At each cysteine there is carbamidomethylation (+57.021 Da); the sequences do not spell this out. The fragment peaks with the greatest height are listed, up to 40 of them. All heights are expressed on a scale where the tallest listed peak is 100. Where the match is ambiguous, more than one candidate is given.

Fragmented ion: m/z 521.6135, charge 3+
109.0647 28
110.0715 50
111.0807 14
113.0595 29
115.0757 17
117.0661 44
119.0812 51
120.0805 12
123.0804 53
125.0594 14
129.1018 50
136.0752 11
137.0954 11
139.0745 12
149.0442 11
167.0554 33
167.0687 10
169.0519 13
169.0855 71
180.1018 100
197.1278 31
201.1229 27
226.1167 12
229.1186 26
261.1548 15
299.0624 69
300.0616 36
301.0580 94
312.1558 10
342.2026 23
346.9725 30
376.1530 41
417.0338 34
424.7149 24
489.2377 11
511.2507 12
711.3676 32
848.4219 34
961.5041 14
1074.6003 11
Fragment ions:
m/z 261.1548: y2 +NK
m/z 511.2507: y4 +YS
m/z 711.3676: y6 +SL
m/z 848.4219: y7 +H
m/z 424.7149: y7^2+
m/z 961.5041: y8 +I
m/z 1074.6003: y9 +I
m/z 376.1530: b3 +LM[+15.9949]D
m/z 489.2377: b4 +I
m/z 129.1018: y1-H2O
m/z 197.1278: b2-CH4SO
m/z 312.1558: b3-CH4SO
m/z 342.2026: DII internal
m/z 110.0715: Imm-H
m/z 136.0752: Imm-Y
ID: LM[+15.9949]DIIIHSLYSNK
ID confidence: 0.98
Modifications: oxidation on M2
Chemical formula: C70H115N17O21S
Precursor error: +0.8 ppm
Bond coverage: 7 of 12
Source protein: Heat shock protein 90B (HSP90B, A0A220IUF1)
Location: 81-93
Observed mass: 1561.819 Da
Stretches of unproven order: L1-D3, S8-L9, Y10-S11, N12-K13

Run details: The biological material was derived from Chlamydomonas reinhardtii. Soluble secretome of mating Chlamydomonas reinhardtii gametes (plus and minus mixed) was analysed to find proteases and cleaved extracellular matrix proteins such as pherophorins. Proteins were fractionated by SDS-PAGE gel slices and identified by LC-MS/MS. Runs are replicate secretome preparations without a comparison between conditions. Conditions of this sample: material: soluble secretome of mating gametes; extract: SDS-PAGE gel slice, tryptic digest. Peptides were generated by digestion with trypsin. The peptides were measured on Orbitrap Fusion.